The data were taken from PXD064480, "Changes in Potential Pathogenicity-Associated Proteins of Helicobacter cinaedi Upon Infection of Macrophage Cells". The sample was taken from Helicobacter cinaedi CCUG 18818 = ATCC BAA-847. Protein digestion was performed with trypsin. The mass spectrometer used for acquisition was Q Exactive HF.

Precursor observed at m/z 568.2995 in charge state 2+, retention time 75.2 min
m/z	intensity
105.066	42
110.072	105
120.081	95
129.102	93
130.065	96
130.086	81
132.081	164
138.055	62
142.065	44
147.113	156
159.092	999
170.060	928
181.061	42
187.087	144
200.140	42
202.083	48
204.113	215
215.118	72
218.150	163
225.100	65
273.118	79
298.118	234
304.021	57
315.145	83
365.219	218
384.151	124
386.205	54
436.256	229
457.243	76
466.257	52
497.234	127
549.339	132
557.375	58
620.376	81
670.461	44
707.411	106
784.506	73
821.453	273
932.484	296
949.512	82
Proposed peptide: WQNSALAFAK [almost certain, 99%]
Elemental formula: C53H78N14O14; Calculated monoisotopic mass: 1134.5822 Da; Precursor mass error: +2.0 ppm; Matched intensity: 59%; Cleavages seen: 9 of 9; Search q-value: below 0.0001; Organism: Helicobacter cinaedi; Residues the ladder does not order: none
What each peak is:
120.081 F immonium
129.102 y1-H2O+
130.086 y1-NH3+
147.113 y1+
159.092 W immonium
200.140 y2-H2O+
202.083 int(NS)
218.150 y2+
273.118 int(NSA)
298.118 b2-NH3+
315.145 b2+
365.219 y3+
386.205 int(NSAL)
436.256 y4+
466.257 y9-H2O++
549.339 y5+
620.376 y6+
707.411 y7+
821.453 y8+
932.484 y9-NH3+
949.512 y9+